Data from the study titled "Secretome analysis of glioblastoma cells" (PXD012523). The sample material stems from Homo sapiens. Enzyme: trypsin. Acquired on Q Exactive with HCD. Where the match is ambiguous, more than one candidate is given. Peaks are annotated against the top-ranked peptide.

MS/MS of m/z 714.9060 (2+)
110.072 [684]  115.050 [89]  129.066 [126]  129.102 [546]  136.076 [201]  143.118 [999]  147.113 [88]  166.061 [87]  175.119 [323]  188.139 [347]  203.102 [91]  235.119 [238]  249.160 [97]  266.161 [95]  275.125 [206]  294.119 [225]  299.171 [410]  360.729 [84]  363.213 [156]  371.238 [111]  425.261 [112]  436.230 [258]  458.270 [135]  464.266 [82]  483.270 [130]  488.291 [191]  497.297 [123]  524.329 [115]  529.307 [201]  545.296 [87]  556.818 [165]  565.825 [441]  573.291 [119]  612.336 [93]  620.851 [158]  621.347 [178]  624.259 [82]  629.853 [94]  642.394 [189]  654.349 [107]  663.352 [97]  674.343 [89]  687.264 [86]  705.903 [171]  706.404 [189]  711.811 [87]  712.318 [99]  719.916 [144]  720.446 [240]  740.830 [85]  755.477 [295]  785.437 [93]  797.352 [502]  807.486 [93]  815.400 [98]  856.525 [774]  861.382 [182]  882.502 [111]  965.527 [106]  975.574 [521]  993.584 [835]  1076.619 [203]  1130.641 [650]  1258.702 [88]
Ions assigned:
175.119	y1
371.238	y3
458.270	y4
529.307	y5
642.394	y6
755.477	y7
856.525	y8
993.584	y9
497.297	y9++
1130.641	y10
565.825	y10++
1258.702	y11
629.853	y11++
299.171	b2
436.230	b3
573.291	b4
674.343	b5
975.574	y9-H2O
488.291	y9-H2O++
556.818	y10-H2O++
620.851	y11-H2O++
621.347	y11-NH3++
882.502	b7-H2O
143.118	a1
545.296	a4
705.903	precursor-H2O++
275.125	internal HH
110.072	immonium H
706.404	precursor-H2O++ M+1
Rank 1: (cam)-IQHHTLLASPVR
Reliability: strong
PTMs: carbamidomethylation on the N-terminus | Calculated mass: 1427.7997 Da | Error: -1.6 ppm | Intensity explained: 62% | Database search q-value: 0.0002 | Source protein: Alpha-2-macroglobulin (A2M, Q7SIH1) | Position in protein: 699-710 | Observed mass: 1427.797 Da | Stretches of unproven order: P10-V11